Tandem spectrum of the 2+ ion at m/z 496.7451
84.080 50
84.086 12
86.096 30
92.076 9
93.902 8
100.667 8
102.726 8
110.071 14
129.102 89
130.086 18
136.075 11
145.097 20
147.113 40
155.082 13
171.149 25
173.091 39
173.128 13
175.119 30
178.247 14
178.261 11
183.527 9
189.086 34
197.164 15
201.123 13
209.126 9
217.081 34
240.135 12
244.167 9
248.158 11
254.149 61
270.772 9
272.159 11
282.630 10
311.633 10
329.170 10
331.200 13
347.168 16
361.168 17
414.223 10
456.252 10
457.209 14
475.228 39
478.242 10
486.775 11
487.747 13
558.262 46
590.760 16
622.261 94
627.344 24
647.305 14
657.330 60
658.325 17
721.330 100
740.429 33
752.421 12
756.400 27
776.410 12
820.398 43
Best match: ATVVM[Oxidation]QGDR
Confidence: 99%
Next best: -
PTMs: oxidation on M5 | Calculated monoisotopic mass: 991.4757 Da | Mass error: -0.0 ppm | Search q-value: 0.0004 | Neutral mass: 991.476 Da
Marked peaks: 145.097 is a2; 155.082 is b2-H2O; 173.091 is b2; 175.119 is y1; 244.167 is a3; 254.149 is b3-H2O; 272.159 is b3; 311.633 is y5++; 329.170 is y6-CH4SO++; 347.168 is y3; 361.168 is y6++; 457.209 is y4-H2O; 475.228 is y4; 558.262 is y5-CH4SO; 622.261 is y5; 657.330 is y6-CH4SO; 721.330 is y6; 756.400 is y7-CH4SO; 820.398 is y7

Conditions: The sample: organism: Saccharomyces cerevisiae. Cleaved with trypsin. Note that fragmentation was by HCD.